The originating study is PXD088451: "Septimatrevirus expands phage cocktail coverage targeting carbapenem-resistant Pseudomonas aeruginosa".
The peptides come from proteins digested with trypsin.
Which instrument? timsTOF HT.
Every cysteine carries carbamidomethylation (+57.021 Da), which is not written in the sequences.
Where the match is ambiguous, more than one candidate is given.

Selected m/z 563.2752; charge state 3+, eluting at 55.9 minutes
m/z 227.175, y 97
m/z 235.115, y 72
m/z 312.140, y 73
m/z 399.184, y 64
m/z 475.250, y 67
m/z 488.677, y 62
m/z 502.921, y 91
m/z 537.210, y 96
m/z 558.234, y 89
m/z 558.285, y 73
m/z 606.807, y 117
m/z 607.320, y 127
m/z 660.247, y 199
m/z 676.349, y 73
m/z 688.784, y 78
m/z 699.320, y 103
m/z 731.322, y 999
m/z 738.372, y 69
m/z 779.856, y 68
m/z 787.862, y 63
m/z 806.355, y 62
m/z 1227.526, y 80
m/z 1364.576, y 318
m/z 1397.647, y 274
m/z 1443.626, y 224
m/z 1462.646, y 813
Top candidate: IIPHYM[Oxidation]DYYSLEK - 90%
Calculated mass: 1686.7963 Da; Precursor mass error: +4.4 ppm; Share of listed intensity explained: 53%; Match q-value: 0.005; Precursor neutral mass: 1686.804 Da
Peak identities:
m/z 1227.526: y9
m/z 1364.576: y10 +H
m/z 731.322: y11++ +P
m/z 787.862: y12++ +I
m/z 227.175: b2 +II
m/z 1397.647: y11-CH4SO
m/z 1443.626: y11-H2O
m/z 699.320: y11-CH4SO++
m/z 660.247: internal PHYM[Oxidation]D